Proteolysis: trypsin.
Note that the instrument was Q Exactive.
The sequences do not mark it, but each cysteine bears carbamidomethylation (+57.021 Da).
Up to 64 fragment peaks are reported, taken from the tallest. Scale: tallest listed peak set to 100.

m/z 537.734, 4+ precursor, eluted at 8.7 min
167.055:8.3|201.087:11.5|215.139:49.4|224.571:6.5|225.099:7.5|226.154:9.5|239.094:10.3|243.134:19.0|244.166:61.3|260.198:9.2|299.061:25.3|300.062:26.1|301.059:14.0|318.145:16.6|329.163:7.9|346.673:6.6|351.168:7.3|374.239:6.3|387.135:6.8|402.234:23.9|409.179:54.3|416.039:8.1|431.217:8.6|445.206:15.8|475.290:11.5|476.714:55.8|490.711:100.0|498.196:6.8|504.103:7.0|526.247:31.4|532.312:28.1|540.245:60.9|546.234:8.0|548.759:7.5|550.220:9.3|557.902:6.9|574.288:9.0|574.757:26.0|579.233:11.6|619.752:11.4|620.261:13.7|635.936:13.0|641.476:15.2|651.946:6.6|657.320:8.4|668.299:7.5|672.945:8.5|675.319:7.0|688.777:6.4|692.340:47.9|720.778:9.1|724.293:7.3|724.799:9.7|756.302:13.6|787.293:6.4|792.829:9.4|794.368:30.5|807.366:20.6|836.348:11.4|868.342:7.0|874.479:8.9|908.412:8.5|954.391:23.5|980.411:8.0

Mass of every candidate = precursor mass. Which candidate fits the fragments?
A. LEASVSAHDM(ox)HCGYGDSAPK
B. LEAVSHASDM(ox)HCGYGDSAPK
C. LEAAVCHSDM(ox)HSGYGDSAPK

Option B: LEAVSHASDM(ox)HCGYGDSAPK. Number of matched b and y ions: 10 for A, 14 for B and 6 for C.

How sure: 99%
Annotation: 215.14 a2, 226.15 y2-H2O, 243.13 b2, 244.17 y2, 402.23 y4, 546.23 y10++, 550.22 y15+++, 574.29 y6, 579.23 y16+++, 619.75 y11++, 635.94 y18+++, 688.78 y13-CH4SO++, 720.78 y13++, 756.30 y14++, 794.37 y8, 836.35 y16-CH4SO++, 868.34 y16++, 954.39 y9
Probably mixed in: HRHPECYVCTDCGTNLK (4+), giving 260.20 y2, 374.24 y3, 475.29 y4, 532.31 y5, 657.32 b5, 692.34 y6, 807.37 y7, 908.41 y8, 980.41 b7